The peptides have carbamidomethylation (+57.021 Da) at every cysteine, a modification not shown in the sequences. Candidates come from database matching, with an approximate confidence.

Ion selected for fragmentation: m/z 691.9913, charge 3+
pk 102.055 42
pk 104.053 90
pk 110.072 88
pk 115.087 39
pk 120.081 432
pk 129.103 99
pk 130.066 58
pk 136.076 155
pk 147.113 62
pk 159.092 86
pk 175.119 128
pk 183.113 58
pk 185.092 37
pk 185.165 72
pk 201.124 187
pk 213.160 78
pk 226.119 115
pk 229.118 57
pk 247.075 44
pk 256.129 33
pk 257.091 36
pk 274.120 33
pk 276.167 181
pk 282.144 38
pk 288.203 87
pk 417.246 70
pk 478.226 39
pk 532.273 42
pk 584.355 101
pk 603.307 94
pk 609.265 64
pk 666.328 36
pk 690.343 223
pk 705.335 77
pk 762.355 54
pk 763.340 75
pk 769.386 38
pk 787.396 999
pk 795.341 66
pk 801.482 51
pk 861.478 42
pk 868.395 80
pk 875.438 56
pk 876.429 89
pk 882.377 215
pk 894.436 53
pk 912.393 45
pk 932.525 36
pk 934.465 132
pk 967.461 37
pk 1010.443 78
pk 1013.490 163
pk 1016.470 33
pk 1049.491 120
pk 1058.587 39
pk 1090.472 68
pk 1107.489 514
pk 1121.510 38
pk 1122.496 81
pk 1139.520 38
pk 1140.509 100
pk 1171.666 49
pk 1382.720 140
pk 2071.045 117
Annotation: y1 +R 175.119, y2 +I 288.203, y3 +E 417.246, y4 +D 532.273, y5 +A 603.307, y6 +S 690.343, y7 +P 787.396, y8 +F 934.465, y9 +D 1049.491, b2 +EV 229.118, b7 666.328, b11 1139.520, y7-18 769.386, b3-18 282.144, b8-18 762.355, b8-17 763.340, b9-18 875.438, b9-17 876.429, b11-18 1121.510, b11-17 1122.496, a1 102.055, a2 201.124, int(PS) 185.092, int(MD) 247.075, int(PSA) 256.129, imm. M 104.053, imm. H 110.072, imm. F 120.081
Assignment: EVAAGHTNIMDFPSADEIR at M+1 (tentative); EVAAGHTN(+0.98)IMDFPSADEIR (tentative)
Measured neutral mass: 2072.952 Da (M+1 peak)

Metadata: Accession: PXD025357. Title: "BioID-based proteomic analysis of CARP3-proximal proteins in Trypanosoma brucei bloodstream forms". Biological source: Trypanosoma brucei. Recorded for this sample: material: cells; time: bloodstream form. The enzyme used for digestion was trypsin. Mass spectrometer: Q Exactive. Charge deconvolution was applied to those fragments whose charge was readable.